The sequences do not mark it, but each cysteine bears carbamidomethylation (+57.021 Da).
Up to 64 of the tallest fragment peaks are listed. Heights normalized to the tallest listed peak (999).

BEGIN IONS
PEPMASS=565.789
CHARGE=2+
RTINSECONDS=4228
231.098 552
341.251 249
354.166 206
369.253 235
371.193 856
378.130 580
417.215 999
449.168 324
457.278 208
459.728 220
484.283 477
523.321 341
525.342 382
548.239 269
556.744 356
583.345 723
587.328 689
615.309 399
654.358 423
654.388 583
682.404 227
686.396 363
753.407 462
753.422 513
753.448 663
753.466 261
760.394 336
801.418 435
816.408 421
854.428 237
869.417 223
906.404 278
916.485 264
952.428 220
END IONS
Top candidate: DVVGLVVAM(+15.99)PD (prob. 98%)
Calculated mass: 1129.5689 Da
Intensity explained: 45%
Bonds covered: 7 of 10
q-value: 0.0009
Stretches of unproven order: D1-V2, V3-G4, P10-D11
Labelled peaks: {"231.098": "y2", "371.193": "b4", "378.130": "y3", "417.215": "int VVAM(+15.99)", "449.168": "y4", "484.283": "b5", "548.239": "y5", "583.345": "b6", "682.404": "b7", "753.448": "b8", "760.394": "y7", "916.485": "y9"}

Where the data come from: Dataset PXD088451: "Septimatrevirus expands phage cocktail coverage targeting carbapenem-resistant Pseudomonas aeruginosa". Proteins were proteolysed with trypsin. What were the spectra measured on? timsTOF HT.